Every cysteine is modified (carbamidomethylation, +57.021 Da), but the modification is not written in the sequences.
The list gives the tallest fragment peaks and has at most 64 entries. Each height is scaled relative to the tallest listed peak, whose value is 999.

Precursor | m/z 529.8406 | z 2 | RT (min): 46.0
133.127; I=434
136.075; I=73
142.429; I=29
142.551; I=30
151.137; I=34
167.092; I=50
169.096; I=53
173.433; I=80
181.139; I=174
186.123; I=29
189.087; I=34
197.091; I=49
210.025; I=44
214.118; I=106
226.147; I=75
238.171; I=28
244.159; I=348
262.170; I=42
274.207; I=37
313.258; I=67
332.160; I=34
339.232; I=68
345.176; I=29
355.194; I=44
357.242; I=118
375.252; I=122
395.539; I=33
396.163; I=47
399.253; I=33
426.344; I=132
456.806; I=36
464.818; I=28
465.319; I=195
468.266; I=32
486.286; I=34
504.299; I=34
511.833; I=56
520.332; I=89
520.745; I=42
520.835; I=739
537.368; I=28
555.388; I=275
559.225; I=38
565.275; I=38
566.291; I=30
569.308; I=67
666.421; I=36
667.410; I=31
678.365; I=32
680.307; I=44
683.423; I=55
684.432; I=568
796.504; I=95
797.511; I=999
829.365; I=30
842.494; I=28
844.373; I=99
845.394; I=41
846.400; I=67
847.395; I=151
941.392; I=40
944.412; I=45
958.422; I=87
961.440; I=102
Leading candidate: K[+4.0251]ELEEK[+4.0251]IR[+6.0201] (low); or K[+4.0251]EIEEK[+4.0251]LR[+6.0201] (low); or EK[+4.0251]LEEK[+4.0251]IR[+6.0201] (very low)
Ions assigned (top candidate):
y_1 181.139
b_2-18 244.159
b_2 262.170
b_3-18 357.242
b_3 375.252
y_6^2 399.253
y_3 426.344
b_4-18 486.286
b_4 504.299
p-18^2 520.835
y_4-18 537.368
y_4 555.388
y_5-18 666.421
y_5-17 667.410
y_5 684.432
y_6 797.511

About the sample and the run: The digestion used trypsin. Acquisition details: instrument Orbitrap Fusion, fragmentation HCD.